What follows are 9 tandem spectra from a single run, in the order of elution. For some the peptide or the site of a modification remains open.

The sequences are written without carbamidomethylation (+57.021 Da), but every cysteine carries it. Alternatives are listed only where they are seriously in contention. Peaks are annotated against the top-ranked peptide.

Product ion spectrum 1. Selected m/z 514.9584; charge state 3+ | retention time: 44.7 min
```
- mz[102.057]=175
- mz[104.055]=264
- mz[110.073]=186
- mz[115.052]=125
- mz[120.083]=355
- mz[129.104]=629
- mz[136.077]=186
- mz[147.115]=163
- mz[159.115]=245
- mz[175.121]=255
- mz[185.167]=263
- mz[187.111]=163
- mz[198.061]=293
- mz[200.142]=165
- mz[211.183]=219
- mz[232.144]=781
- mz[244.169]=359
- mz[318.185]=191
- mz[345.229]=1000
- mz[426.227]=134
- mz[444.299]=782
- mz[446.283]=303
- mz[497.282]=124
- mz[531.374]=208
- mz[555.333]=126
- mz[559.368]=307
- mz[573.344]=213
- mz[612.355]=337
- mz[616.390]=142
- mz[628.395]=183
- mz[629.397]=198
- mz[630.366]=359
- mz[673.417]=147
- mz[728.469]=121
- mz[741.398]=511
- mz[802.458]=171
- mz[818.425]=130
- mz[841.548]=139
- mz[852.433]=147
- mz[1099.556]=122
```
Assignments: 175.121 y1, 232.144 y2, 345.229 y3, 444.299 y4, 573.344 y5, 630.366 y6, 446.283 b4, 559.368 b5, 616.390 b6, 673.417 b7, 1099.556 b11, 555.333 y5-H2O, 612.355 y6-H2O, 741.398 y7-H2O, 852.433 y8-H2O, 531.374 a5, 115.052 internal GG, 318.185 internal LGF, 102.057 E immonium, 120.083 F immonium
Possible sequences: {"KLGFIGGQ(-17.03)EGEVIGR": "35%"}

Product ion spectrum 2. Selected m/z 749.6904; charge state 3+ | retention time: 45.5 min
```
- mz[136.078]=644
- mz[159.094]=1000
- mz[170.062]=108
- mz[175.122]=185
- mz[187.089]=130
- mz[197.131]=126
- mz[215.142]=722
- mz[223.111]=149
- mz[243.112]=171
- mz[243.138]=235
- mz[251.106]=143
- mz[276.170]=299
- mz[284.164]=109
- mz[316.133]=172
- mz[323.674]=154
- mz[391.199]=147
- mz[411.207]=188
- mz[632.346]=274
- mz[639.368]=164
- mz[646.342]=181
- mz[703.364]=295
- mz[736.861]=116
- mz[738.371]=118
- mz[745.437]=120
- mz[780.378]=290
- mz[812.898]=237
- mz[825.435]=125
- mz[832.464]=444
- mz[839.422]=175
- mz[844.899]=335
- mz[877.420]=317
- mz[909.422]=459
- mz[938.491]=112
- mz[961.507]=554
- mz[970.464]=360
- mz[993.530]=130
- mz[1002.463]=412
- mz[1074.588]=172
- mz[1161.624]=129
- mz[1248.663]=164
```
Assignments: 175.122 y1, 646.342 y5, 323.674 y5(2+), 703.364 y6, 736.861 y12(2+), 780.378 y13(2+), 844.899 y14(2+), 909.422 y15(2+), 1002.463 y16(2+), 243.138 b2, 639.368 y6-CH4SO, 812.898 y14-CH4SO(2+), 877.420 y15-CH4SO(2+), 970.464 y16-CH4SO(2+), 411.207 b3-H2O, 215.142 a2, 316.133 internal WE, 136.078 Y immonium, 159.094 W immonium
Possible sequences: {"ELWEESGRYETYGPNLM(+15.99)R isolated at M+1": "90%"}

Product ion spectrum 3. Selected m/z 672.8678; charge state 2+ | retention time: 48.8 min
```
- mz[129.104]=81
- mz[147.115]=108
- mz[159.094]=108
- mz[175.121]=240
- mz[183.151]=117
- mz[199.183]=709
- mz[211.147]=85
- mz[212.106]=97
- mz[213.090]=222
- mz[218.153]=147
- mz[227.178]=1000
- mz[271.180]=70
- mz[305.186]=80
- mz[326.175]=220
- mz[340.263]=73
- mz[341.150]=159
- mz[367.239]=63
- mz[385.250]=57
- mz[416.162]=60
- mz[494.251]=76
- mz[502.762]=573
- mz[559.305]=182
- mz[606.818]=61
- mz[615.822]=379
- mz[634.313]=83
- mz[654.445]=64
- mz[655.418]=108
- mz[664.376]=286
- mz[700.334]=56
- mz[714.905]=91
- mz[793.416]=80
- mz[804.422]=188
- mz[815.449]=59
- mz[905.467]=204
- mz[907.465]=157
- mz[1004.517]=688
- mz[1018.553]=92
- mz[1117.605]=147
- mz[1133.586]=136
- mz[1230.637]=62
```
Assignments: 147.115 y1, 218.153 y2, 634.313 y6, 804.422 y8, 905.467 y9, 1018.553 y10, 1133.586 y11, 1230.637 y12, 615.822 y12(2+), 211.147 b2, 326.175 b3, 129.104 y1-H2O, 606.818 y12-H2O(2+), 183.151 a2, 385.250 internal LTGL
Possible sequences: {"IPDLTGLSEAEAK isolated at M+1": "99%"}

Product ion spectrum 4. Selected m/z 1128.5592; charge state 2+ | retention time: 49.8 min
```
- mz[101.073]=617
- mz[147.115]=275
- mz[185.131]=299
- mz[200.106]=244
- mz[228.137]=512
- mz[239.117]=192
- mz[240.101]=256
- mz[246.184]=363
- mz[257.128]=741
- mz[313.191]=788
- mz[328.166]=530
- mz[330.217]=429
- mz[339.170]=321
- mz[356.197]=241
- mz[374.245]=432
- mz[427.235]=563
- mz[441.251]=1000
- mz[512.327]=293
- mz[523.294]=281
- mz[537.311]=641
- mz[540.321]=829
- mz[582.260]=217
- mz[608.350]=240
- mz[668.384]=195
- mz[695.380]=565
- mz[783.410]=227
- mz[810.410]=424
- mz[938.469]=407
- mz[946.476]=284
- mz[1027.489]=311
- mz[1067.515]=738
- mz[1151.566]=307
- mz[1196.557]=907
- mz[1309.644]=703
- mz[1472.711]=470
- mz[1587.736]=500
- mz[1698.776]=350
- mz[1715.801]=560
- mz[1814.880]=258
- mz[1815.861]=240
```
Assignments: 147.115 y1, 246.184 y2, 374.245 y3, 537.311 y4, 608.350 y5, 695.380 y6, 810.410 y7, 938.469 y8, 1067.515 y9, 1196.557 y10, 1309.644 y11, 1472.711 y12, 1587.736 y13, 1715.801 y14, 1814.880 y15, 185.131 b2, 313.191 b3, 441.251 b4, 540.321 b5, 668.384 b6, 783.410 b7, 946.476 b8, 1698.776 y14-NH3, 1027.489 y17-NH3(2+), 523.294 b5-NH3, 512.327 a5, 200.106 internal AQ, 228.137 internal QV, 257.128 internal QQ, 328.166 internal AQQ, 356.197 internal QQV, 427.235 internal AQQV, 101.073 Q immonium
Possible sequences: {"IAQQVQDYLEEQDSAYQVK isolated at M+1": "99%"}

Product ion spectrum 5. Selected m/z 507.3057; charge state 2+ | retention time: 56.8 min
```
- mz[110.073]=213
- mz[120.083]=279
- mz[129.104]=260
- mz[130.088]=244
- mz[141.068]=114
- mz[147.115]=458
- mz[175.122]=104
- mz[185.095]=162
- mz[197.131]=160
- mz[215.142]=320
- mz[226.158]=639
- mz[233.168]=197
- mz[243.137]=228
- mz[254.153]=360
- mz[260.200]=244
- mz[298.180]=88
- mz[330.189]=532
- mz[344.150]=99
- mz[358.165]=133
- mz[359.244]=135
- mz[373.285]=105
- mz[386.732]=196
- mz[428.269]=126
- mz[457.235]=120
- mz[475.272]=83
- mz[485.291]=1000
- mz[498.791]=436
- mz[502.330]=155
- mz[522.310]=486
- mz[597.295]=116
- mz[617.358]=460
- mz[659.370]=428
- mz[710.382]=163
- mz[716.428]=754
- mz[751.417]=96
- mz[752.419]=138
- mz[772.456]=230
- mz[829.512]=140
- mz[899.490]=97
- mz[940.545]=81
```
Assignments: 147.115 y1, 260.200 y2, 373.285 y3, 502.330 y4, 617.358 y5, 716.428 y6, 829.512 y7, 185.095 b2, 298.180 b3, 129.104 y1-H2O, 130.088 y1-NH3, 498.791 prec-NH3(2+), 197.131 internal TL-H2O, 215.142 internal TL, 243.137 internal EL, 344.150 internal VDE, 358.165 internal DEL, 457.235 internal LVDE
Possible sequences: {"T(-18.01)TLVDELLK": "40%", "TT(-18.01)LVDELLK": "35%", "TT(-18.01)IVDELLK": "15%"}

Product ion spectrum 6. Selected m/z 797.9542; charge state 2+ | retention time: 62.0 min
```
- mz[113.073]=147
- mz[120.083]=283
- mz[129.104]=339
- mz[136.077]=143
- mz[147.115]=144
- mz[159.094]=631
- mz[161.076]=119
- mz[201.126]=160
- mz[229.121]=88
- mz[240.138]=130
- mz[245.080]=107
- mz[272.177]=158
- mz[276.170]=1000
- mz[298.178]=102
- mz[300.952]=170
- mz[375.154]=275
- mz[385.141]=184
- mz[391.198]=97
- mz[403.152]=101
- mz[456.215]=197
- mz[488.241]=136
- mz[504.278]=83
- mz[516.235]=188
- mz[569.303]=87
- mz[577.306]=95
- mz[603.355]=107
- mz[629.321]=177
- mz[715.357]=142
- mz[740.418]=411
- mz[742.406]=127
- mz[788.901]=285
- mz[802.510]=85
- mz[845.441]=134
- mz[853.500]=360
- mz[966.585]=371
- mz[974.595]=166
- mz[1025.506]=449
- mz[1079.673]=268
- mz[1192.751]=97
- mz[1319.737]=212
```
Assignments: 276.170 y2, 391.198 y3, 504.278 y4, 603.355 y5, 740.418 y6, 853.500 y7, 966.585 y8, 1079.673 y9, 1192.751 y10, 245.080 b2, 403.152 b4, 516.235 b5, 629.321 b6, 742.406 b7, 1319.737 b12, 385.141 b4-H2O, 375.154 a4, 488.241 a5, 201.126 internal ID-CO, 229.121 internal ID
Possible sequences: {"N(+0.98)ESALLLLHVIDTR": "99%"}

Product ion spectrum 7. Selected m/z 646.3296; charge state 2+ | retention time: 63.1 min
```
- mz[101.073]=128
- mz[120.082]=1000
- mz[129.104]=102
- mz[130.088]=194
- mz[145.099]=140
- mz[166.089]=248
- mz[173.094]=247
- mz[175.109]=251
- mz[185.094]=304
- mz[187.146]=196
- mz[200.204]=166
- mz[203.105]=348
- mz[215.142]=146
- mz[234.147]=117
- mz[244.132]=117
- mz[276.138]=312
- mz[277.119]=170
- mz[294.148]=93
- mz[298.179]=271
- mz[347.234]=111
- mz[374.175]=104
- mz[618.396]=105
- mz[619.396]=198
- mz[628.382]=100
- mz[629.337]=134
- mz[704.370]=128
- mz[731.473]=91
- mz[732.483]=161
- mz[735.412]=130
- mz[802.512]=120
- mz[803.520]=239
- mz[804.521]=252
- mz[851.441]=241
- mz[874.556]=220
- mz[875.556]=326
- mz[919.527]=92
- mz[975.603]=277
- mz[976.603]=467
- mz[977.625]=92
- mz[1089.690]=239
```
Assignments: 166.089 y1, 294.148 y2, 704.370 b6, 851.441 b7, 277.119 y2-NH3, 120.082 F immonium
Possible sequences: {"KTTPFEFFQF": "80%"}

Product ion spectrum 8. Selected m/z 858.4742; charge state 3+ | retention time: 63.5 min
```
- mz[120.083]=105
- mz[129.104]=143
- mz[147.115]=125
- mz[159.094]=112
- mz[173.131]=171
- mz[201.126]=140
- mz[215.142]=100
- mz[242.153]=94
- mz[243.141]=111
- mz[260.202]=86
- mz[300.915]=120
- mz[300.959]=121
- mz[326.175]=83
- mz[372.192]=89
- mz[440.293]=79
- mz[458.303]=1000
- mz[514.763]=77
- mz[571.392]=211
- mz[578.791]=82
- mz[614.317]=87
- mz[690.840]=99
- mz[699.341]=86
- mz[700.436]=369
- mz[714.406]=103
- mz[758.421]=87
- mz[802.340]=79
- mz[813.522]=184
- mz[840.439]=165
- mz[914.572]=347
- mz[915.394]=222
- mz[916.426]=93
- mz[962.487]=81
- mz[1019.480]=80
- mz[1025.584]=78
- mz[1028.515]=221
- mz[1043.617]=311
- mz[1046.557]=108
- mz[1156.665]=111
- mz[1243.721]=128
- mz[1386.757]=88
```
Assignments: 147.115 y1, 260.202 y2, 458.303 y4, 571.392 y5, 700.436 y6, 813.522 y7, 914.572 y8, 1043.617 y9, 1156.665 y10, 1243.721 y11, 243.141 b2, 372.192 b3, 802.340 b6, 1028.515 b8, 514.763 b8(2+), 578.791 b9(2+), 614.317 b10(2+), 129.104 y1-H2O, 440.293 y4-H2O, 1025.584 y9-H2O, 699.341 b12-H2O(2+), 173.131 internal SL-CO, 201.126 internal SL, 215.142 internal TI, 242.153 internal LQ, 159.094 W immonium
Possible sequences: {"NKEWDELLQATSLETIEIPTLK isolated at M+2": "99%"}

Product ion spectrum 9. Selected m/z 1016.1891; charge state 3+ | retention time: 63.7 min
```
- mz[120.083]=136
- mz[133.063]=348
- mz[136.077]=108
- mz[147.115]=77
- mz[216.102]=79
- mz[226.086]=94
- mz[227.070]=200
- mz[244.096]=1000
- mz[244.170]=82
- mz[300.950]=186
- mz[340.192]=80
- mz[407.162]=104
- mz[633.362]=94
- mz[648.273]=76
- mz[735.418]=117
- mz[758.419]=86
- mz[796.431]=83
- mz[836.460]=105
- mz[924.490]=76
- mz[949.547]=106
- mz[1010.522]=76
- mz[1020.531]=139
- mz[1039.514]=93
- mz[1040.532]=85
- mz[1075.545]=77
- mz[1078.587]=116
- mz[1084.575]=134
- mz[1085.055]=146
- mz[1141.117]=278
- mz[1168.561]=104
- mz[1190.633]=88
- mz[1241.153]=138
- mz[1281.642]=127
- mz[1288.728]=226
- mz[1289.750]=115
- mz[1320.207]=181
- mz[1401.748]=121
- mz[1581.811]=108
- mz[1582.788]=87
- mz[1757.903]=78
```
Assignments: 147.115 y1, 633.362 y6, 796.431 y7, 924.490 y8, 1039.514 y9, 1168.561 y10, 1281.642 y11, 1581.811 y14, 1020.531 y18(2+), 1084.575 y19(2+), 1141.117 y20(2+), 1190.633 y21(2+), 1241.153 y22(2+), 1320.207 y24(2+), 1401.748 y25(2+), 244.096 b2, 407.162 b3, 1075.545 y19-H2O(2+), 226.086 b2-H2O, 227.070 b2-NH3, 648.273 b6-H2O, 216.102 a2, 136.077 Y immonium
Possible sequences: {"DQYGTTVLQTMLLSNVLEDQYGSKVDK isolated at M+1": "90%"}

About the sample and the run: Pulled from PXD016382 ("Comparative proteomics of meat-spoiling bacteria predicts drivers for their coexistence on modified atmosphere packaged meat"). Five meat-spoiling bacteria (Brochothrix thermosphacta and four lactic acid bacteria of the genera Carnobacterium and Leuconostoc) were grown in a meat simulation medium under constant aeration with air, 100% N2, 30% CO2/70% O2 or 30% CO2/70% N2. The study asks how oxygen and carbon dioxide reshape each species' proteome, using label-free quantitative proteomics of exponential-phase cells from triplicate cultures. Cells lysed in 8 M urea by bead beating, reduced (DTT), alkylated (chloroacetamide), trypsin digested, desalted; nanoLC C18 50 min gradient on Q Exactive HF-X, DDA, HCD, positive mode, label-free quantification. Experimental condition: material: bacterial cells; medium: meat simulation medium; time: exponential growth phase. Proteolysis was carried out with trypsin. MS/MS on Q Exactive HF-X, fragmentation by HCD.